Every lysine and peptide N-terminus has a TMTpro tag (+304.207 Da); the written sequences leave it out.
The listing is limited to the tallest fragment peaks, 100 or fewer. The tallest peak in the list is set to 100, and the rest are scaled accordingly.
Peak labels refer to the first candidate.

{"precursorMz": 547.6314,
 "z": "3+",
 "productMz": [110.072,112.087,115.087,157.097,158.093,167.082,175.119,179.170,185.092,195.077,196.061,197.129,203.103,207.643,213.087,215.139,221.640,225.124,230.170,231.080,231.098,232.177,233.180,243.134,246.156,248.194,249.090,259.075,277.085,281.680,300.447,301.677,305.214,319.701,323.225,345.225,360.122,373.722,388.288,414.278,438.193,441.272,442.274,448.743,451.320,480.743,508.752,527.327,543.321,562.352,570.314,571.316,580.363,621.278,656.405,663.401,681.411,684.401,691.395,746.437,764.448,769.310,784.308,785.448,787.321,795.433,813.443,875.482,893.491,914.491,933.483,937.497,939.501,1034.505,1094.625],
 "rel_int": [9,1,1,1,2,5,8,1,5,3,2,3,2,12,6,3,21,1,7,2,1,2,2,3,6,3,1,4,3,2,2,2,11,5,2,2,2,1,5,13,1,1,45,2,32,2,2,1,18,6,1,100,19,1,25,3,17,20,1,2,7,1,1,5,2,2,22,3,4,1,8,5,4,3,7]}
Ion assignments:
- y1 +K, 451.320
- y2 +E, 580.363
- y3 +T, 681.411
- b1 +H, 442.274
- b1++, 221.640
- b2 +E, 571.316
- b3 +I, 684.401
- b4 +E, 813.443
- b5++ +M[+15.9949], 480.743
- y2-H2O, 562.352
- y2-H2O++, 281.680
- y3-H2O, 663.401
- y4-CH4SO, 764.448
- y5-CH4SO, 893.491
- b4-H2O, 795.433
- a1, 414.278
- a2, 543.321
- a3, 656.405
- a4, 785.448
- int TE-CO, 203.103
- int TE-H2O, 213.087
- int EI-CO, 215.139
- int EI-H2O, 225.124
- int M[+15.9949]T-H2O, 231.080
- int TE, 231.098
- int EI, 243.134
- int M[+15.9949]T, 249.090
- int EM[+15.9949]-H2O, 259.075
- int EM[+15.9949], 277.085
- imm H, 110.072
- tag ion, 305.214
Call: HEIEM[+15.9949]TEK
Posterior probability: 99%
Chemical formula: C58[13C]14H119N13[15N]4O23S
Backbone bonds with an ion: 7 of 7
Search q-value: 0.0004
Source protein: Laminin subunit alpha-2 (LAMA2, P24043)
Organism: Homo sapiens
Residues the ladder does not order: none

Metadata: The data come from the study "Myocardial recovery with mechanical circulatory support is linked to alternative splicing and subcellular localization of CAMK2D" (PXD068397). Sample source (organism): Homo sapiens. Digestion was done with trypsin. Analysis was carried out on Q Exactive HF-X. The software merged each recognised isotope cluster into one peak at charge 1.